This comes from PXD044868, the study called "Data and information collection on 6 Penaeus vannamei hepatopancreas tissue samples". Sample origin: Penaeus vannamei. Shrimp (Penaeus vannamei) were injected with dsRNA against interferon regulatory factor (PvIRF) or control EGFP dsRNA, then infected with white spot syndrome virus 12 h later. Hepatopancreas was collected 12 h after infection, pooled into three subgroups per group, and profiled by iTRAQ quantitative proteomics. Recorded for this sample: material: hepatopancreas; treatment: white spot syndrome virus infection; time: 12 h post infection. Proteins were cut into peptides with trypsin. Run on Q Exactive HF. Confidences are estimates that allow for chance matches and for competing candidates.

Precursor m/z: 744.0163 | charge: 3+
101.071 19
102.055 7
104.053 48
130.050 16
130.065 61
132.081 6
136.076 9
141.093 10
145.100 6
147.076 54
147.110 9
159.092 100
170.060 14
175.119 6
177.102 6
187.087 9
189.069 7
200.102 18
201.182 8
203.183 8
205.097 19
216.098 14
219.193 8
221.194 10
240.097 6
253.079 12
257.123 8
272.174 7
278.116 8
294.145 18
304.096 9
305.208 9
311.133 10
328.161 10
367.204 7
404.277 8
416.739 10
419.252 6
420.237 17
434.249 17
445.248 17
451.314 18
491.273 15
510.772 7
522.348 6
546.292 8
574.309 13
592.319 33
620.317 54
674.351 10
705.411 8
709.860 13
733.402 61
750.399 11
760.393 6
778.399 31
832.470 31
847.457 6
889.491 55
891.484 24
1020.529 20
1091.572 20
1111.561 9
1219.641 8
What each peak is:
m/z 147.076: y(2)
m/z 294.145: y(3)
m/z 420.237: b(1)
m/z 491.273: b(2)
m/z 620.317: b(3)
m/z 733.402: b(4)
m/z 832.470: b(5)
m/z 889.491: b(6)
m/z 1020.529: b(7)
m/z 1091.572: b(8)
m/z 1219.641: b(9)
m/z 592.319: a(3)
m/z 705.411: a(4)
m/z 304.096: internal MGD
m/z 328.161: internal AQQ
m/z 101.071: immonium Q
m/z 102.055: immonium E
m/z 104.053: immonium M
Peptide: [iTRAQ8plex]-DAEIVGMAQQAMGDSQFGA - 0.99
Modifications: an iTRAQ 8-plex tag on the N-terminus; Calculated monoisotopic mass: 2229.0349 Da; Bonds covered: 11 of 18; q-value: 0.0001; Protein match: Putative myosin heavy chain, non-muscle-like (C7M84_023302, A0A3R7MQU7); Neutral mass: 2229.027 Da; Specificity: one end was not made by the enzyme; Order taken from the database: Q10-Q16, G18-A19